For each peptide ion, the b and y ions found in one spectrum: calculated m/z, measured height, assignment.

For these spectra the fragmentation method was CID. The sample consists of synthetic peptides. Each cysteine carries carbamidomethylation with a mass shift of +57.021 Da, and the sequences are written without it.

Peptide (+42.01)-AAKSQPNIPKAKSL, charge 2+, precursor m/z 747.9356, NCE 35
313.187	4	b(3)
347.229	9	y(3)
370.190	2	b(7)^2
378.753	1	y(7)^2
400.219	12	b(4)
418.266	9	y(4)
426.732	3	b(8)^2
475.259	2	b(9)^2
484.300	2	y(9)^2
528.278	19	b(5)
539.306	2	b(10)^2
546.361	5	y(5)
548.330	1	y(10)^2
574.825	10	b(11)^2
591.846	5	y(11)^2
625.330	10	b(6)
638.872	64	b(12)^2
643.414	100	y(6)
655.893	15	y(12)^2
682.388	23	b(13)^2
691.412	32	y(13)^2
739.373	51	b(7)
756.498	3	y(7)
852.457	40	b(8)
870.541	4	y(8)
949.510	7	b(9)
967.594	73	y(9)
1077.605	12	b(10)
1095.652	3	y(10)
1148.642	9	b(11)
1182.684	25	y(11)

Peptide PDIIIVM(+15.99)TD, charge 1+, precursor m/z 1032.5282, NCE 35
326.171	21	b(3)
382.128	8	y(3)
439.255	41	b(4)
481.196	14	y(4)
552.339	84	b(5)
594.280	28	y(5)
651.408	98	b(6)
707.364	20	y(6)
798.443	100	b(7)
820.448	6	y(7)
899.491	93	b(8)
935.475	5	y(8)

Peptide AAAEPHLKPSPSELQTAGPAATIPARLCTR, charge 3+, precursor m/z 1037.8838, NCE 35
549.281	2	y(4)
577.273	3	b(6)
663.869	3	y(12)^2
690.357	11	b(7)
692.380	2	y(13)^2
778.422	2	y(15)^2
818.452	7	b(8)
842.452	1	y(16)^2
873.472	3	y(7)
893.460	1	b(18)^2
898.994	6	y(17)^2
915.505	1	b(9)
963.515	2	y(18)^2
977.505	2	b(20)^2
986.556	1	y(8)
1002.537	2	b(10)
1007.031	2	y(19)^2
1013.024	1	b(21)^2
1055.557	4	y(20)^2
1099.073	2	y(21)^2
1099.589	4	b(11)
1147.600	100	y(22)^2
1204.134	3	b(25)^2
1211.647	34	y(23)^2
1315.664	2	b(13)
1336.719	5	y(25)^2
1385.245	3	y(26)^2

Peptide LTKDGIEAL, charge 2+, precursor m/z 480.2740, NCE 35
203.139	27	y(2)
215.139	30	b(2)
229.634	7	b(4)^2
332.182	12	y(3)
343.234	7	b(3)
379.208	12	b(7)^2
414.727	88	b(8)^2
423.732	5	y(8)^2
445.266	4	y(4)
458.261	20	b(4)
515.282	4	b(5)
617.314	9	y(6)
628.366	32	b(6)
745.409	100	y(7)
757.409	57	b(7)
828.446	68	b(8)
846.457	29	y(8)

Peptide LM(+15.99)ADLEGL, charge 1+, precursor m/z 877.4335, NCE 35
261.127	2	b(2)
318.166	1	y(3)
332.164	3	b(3)
431.250	2	y(4)
447.191	20	b(4)
546.277	2	y(5)
560.275	30	b(5)
617.314	16	y(6)
689.317	100	b(6)
746.339	29	b(7)
764.349	4	y(7)

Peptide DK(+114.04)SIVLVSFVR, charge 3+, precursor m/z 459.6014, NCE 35
175.119	2	y(1)
254.648	5	y(4)^2
274.187	10	y(2)
304.182	20	y(5)^2
329.182	6	b(5)^2
358.172	2	b(2)
360.724	17	y(6)^2
385.724	28	b(6)^2
410.258	4	y(7)^2
421.256	62	y(3)
435.258	79	b(7)^2
445.204	2	b(3)
478.774	29	b(8)^2
508.288	100	y(4)
552.308	4	b(9)^2
558.288	8	b(4)
601.843	3	b(10)^2
607.356	36	y(5)
631.385	9	y(10)^2
657.357	28	b(5)
720.440	9	y(6)
770.441	39	b(6)
819.509	1	y(7)
869.509	4	b(7)

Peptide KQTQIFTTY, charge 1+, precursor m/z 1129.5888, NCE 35
358.208	2	b(3)
486.267	3	b(4)
599.351	29	b(5)
644.329	2	y(5)
746.420	38	b(6)
772.388	3	y(6)
847.467	42	b(7)
873.435	3	y(7)
948.515	100	b(8)
1001.494	3	y(8)

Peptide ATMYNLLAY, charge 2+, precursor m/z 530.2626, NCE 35
173.092	2	b(2)
182.081	57	y(1)
253.118	34	y(2)
304.133	2	b(3)
366.202	30	y(3)
467.196	12	b(4)
479.286	29	y(4)
581.239	29	b(5)
593.329	15	y(5)
694.323	42	b(6)
756.393	6	y(6)
807.407	43	b(7)
878.444	100	b(8)

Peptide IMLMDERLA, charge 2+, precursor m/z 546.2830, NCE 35
203.139	2	y(2)
245.132	30	b(2)
358.216	14	b(3)
359.240	6	y(3)
424.221	14	y(7)^2
445.217	10	b(7)^2
488.283	26	y(4)
489.256	14	b(4)
501.759	26	b(8)^2
603.310	27	y(5)
604.283	12	b(5)
733.326	2	b(6)
734.350	44	y(6)
847.434	100	y(7)
889.427	8	b(7)
978.475	6	y(8)